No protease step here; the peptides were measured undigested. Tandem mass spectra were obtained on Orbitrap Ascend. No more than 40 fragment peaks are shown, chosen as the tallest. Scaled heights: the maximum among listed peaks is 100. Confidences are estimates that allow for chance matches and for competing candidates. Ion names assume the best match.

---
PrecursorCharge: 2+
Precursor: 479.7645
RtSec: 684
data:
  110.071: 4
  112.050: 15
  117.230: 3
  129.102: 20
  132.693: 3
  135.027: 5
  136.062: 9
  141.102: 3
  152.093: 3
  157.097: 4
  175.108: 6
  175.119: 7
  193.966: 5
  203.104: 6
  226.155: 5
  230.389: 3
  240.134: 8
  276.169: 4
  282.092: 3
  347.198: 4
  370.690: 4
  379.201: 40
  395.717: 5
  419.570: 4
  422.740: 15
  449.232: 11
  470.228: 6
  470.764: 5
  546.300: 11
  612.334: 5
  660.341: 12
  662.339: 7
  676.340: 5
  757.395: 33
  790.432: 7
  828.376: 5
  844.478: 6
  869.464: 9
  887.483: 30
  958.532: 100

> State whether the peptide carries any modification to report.
No modifications to list.

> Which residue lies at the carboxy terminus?
Alanine (A).

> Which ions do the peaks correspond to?
347.198,y3 +EKA
662.339,y6 +TVD
790.432,y7 +K
395.717,y7++
887.483,y8 +P
612.334,b6
869.464,b8 +EK
141.102,a2
470.764,precursor-H2O++

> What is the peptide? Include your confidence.
- APKTVDEKA (98%)

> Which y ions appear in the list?
y3, y6, y7 and y8.